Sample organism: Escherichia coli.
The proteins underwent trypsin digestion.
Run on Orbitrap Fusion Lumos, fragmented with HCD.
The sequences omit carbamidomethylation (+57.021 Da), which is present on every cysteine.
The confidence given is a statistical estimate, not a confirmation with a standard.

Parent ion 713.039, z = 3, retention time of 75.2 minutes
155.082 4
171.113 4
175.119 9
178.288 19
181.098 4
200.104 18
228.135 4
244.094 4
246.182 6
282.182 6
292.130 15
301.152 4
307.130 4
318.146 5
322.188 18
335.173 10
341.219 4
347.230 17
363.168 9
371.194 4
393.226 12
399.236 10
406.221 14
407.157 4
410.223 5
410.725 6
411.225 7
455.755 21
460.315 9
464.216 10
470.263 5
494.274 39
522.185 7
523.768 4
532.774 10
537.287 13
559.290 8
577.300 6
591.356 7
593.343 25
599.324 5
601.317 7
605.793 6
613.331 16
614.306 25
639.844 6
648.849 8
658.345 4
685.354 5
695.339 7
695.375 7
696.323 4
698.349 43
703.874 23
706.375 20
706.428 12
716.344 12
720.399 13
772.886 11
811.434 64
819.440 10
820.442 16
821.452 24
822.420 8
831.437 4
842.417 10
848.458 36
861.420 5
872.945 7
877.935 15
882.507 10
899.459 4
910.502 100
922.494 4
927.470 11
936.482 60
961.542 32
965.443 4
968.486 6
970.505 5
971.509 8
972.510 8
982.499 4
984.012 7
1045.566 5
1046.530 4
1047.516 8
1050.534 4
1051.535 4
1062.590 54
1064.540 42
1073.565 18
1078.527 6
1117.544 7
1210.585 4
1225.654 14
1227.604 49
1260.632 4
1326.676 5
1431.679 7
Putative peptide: REIPSDIVYQDDLVTAFR, 0.99
PTMs: none | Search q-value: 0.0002 | Order not fixed by the main ion series: R1-I3, P4-D6
Matched peaks: 175.119 y(1) | 244.094 int(QD) | 292.130 int(YQ) | 322.188 y(2) | 393.226 y(3) | 399.236 b(3) | 406.221 b(7)(2+) | 407.157 int(YQD) | 455.755 b(8)(2+) | 494.274 y(4) | 522.185 int(YQDD) | 523.768 y(9)-18(2+) | 532.774 y(9)(2+) | 537.287 b(9)(2+) | 593.343 y(5) | 601.317 b(10)(2+) | 605.793 y(10)-17(2+) | 614.306 y(10)(2+) | 698.349 b(6) | 706.428 y(6) | 716.344 b(12)(2+) | 772.886 b(13)(2+) | 811.434 b(7) | 821.452 y(7) | 822.420 b(14)(2+) | 861.420 y(15)-17(2+) | 872.945 b(15)(2+) | 882.507 a(8) | 899.459 b(16)-18(2+) | 910.502 b(8) | 936.482 y(8) | 1045.566 a(9) | 1046.530 y(9)-18 | 1047.516 y(9)-17 | 1064.540 y(9) | 1073.565 b(9) | 1210.585 y(10)-17 | 1227.604 y(10) | 1326.676 y(11) | 1431.679 b(12)